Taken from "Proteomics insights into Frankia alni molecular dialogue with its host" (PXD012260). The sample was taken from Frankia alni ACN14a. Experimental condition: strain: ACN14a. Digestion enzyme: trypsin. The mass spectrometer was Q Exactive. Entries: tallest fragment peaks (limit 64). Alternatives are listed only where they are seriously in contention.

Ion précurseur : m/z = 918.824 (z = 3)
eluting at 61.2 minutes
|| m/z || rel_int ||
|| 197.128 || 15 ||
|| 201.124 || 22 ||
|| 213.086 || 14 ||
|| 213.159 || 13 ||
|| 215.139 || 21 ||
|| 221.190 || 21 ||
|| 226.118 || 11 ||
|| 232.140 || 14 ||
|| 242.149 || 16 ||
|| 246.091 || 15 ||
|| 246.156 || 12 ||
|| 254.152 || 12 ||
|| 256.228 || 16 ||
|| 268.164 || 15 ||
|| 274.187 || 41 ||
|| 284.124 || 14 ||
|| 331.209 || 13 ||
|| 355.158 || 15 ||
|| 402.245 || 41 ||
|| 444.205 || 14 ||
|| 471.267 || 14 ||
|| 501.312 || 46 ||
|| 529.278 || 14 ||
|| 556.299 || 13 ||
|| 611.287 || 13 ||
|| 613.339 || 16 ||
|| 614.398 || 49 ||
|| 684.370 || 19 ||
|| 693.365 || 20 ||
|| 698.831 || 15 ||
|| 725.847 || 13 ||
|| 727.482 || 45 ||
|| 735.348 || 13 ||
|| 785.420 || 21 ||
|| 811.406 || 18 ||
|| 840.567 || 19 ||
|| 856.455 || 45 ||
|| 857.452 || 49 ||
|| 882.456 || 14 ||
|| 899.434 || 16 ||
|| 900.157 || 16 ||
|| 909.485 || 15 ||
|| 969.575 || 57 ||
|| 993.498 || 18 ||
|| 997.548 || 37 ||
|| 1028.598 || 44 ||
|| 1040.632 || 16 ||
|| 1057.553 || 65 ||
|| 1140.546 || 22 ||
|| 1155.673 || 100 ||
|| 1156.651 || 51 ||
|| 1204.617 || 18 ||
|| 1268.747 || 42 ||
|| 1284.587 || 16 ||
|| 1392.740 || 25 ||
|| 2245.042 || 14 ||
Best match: TTDHGVTVSLESGTTIDAELLLVAVGR (secure, 99%)
Elemental formula: C118H200N32O43
Monoisotopic mass: 2753.4447 Da
Backbone bonds with an ion: 14 of 26
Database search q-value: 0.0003
Protein: Dihydrolipoyl dehydrogenase (lpdA, Q0RFF4)
Residues: 241-267
Protein's organism: Frankia alni
Order not shown by the fragments: T1-V6, T7-V8, S9-E11, S12-G13, A18-E19, G26-R27
Fragment ions: y2+ (232.14); y3+ (331.21); y4+ (402.25); y5+ (501.31); y6+ (614.40); y7+ (727.48); y8+ (840.57); y10+ (1040.63); y11+ (1155.67); y12+ (1268.75); b6+ (611.29); b8+ (811.41); b11+ (1140.55); b13+ (1284.59); b10-H2O+ (993.50)